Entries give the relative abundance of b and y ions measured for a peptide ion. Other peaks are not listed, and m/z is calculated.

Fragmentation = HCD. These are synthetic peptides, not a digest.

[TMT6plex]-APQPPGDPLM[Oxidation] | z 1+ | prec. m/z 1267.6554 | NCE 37
166.053 51 y1
279.137 38 y2
301.207 679 b1
376.190 192 y3
398.260 179 b2
491.217 26 y4
526.319 999 b3
623.371 77 b4
645.291 102 y6
742.344 397 y7
777.446 51 b6
892.473 474 b7
1102.609 26 b9

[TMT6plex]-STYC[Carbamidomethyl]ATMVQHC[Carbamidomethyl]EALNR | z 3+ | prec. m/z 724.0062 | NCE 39
175.119 569 y1
418.250 260 b2
450.211 330 y7²⁺
473.283 490 y4
581.313 629 b3
602.326 430 y5
741.344 549 b4
762.356 999 y6
812.381 519 b5
899.415 919 y7
913.429 949 b6
1027.474 529 y8
1044.469 460 b7
1126.542 220 y9
1143.538 190 b8
1271.596 180 b9

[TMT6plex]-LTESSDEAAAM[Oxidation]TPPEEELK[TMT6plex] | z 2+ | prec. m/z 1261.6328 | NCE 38
343.254 400 b1
376.276 539 y1
444.302 210 b2
489.360 340 y2
573.345 330 b3
618.402 210 y3
660.377 160 b4
747.445 240 y4
862.436 699 b6
876.488 60 y5
973.540 270 y6
991.478 470 b7
1062.515 440 b8
1070.593 999 y7
1133.552 400 b9
1171.641 90 y8
1204.589 260 b10
1318.676 20 y9
1351.625 20 b11
1389.713 30 y10
1452.673 10 b12

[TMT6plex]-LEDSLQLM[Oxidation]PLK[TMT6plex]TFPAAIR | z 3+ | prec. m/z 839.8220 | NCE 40
175.119 689 y1
288.203 60 y2
343.254 420 b1
359.240 60 y3
430.277 50 y4
472.297 300 b2
527.330 370 y5
566.856 90 y8²⁺
587.324 949 b3
623.398 20 y9²⁺
671.924 500 y10²⁺
674.356 899 b4
775.446 330 y7
787.440 659 b5
872.010 20 b11²⁺
915.498 999 b6
922.555 20 y14²⁺
1028.583 310 b7
1080.113 10 b15²⁺
1088.106 20 y17²⁺
1132.704 120 y8
1175.618 30 b8
1245.788 60 y9
1342.841 450 y10

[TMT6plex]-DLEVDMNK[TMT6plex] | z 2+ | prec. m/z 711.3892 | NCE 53
345.197 999 b1
376.276 60 y1
458.281 180 b2
490.319 20 y2
587.324 160 b3
621.359 20 y3
686.392 20 b4
801.419 40 b5

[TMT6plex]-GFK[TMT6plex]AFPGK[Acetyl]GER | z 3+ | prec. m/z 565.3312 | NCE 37
175.119 999 y1
287.192 150 b1
304.162 30 y2
343.185 150 y6²⁺
361.183 90 y3
396.263 240 b3²⁺
416.719 10 y7²⁺
431.781 519 b4²⁺
434.260 90 b2
505.315 969 b5²⁺
531.289 30 y4
553.842 20 b6²⁺
582.352 200 b7²⁺
588.310 80 y5
630.867 70 y9²⁺
667.405 170 b8²⁺
685.363 460 y6
695.916 150 b9²⁺
704.401 70 y10²⁺
760.437 240 b10²⁺
791.518 20 b3
832.431 90 y7
862.555 30 b4
903.468 100 y8
1009.624 60 b5

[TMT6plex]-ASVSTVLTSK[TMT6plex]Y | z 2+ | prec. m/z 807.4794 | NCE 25
301.207 320 b1
388.239 230 b2
487.308 370 b3
539.339 120 y2
574.340 190 b4
626.371 220 y3
657.379 40 y10²⁺
675.387 170 b5
716.942 999 b10²⁺
727.419 320 y4
774.456 350 b6
840.503 380 y5
887.540 220 b7
939.571 140 y6
988.588 110 b8
1040.619 90 y7
1127.651 180 y8
1313.751 100 y10

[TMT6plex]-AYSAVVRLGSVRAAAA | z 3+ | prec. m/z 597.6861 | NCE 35
161.092 370 y2
232.129 40 y3
301.207 240 b1
303.166 30 y4
408.240 40 y9²⁺
459.267 40 y5
464.271 110 b2
486.291 60 y10²⁺
488.793 639 b7²⁺
535.825 60 y11²⁺
545.335 60 b8²⁺
551.303 190 b3
558.336 100 y6
573.845 100 b9²⁺
585.359 70 y12²⁺
617.361 250 b10²⁺
620.878 60 y13²⁺
622.340 999 b4
645.368 150 y7
664.394 190 y14²⁺
666.896 270 b11²⁺
702.389 839 y8
721.408 939 b5
745.926 440 y15²⁺
815.473 719 y9
820.477 150 b6

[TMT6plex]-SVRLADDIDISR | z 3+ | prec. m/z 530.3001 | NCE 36
175.119 451 y1
262.151 48 y2
286.690 129 b3²⁺
317.202 32 b1
375.235 500 y3
378.750 32 b5²⁺
416.271 64 b2
436.264 403 b6²⁺
490.262 161 y4
493.777 516 b7²⁺
550.319 81 b8²⁺
603.346 274 y5
607.833 999 b9²⁺
664.375 64 b10²⁺
707.891 81 b11²⁺
718.373 226 y6
833.400 81 y7
904.437 64 y8
1017.521 32 y9
1214.658 16 b9

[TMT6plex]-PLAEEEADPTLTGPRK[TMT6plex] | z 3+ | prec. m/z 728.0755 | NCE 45
315.218 50 y3²⁺
327.223 130 b1
343.729 70 y4²⁺
376.276 719 y1
394.253 60 y5²⁺
440.307 809 b2
450.795 40 y6²⁺
501.319 50 y7²⁺
511.344 619 b3
549.845 889 y8²⁺
629.430 70 y3
640.387 669 b4
686.451 140 y4
707.399 30 y11²⁺
769.429 549 b5
787.499 130 y5
836.441 20 y13²⁺
871.960 10 y14²⁺
898.472 400 b6
900.583 140 y6
969.509 160 b7
1001.630 90 y7
1084.536 509 b8
1098.683 999 y8
1213.710 30 y9
1282.636 10 b10
1284.747 40 y10
1413.790 30 y11
1542.833 20 y12
1671.875 20 y13

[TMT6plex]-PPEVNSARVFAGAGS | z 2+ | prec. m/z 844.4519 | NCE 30
163.071 31 y2
291.130 35 y4
327.223 87 b1
362.167 67 y5
509.235 55 y6
540.804 236 b8²⁺
553.318 330 b3
590.338 75 b9²⁺
652.387 110 b4
663.872 142 b10²⁺
699.391 197 b11²⁺
727.901 114 b12²⁺
763.420 319 b13²⁺
766.430 98 b5
791.931 393 b14²⁺
835.442 999 y9
853.462 79 b6
922.474 67 y10
924.499 51 b7
1036.517 98 y11
1135.585 177 y12
1264.628 28 y13
1361.681 319 y14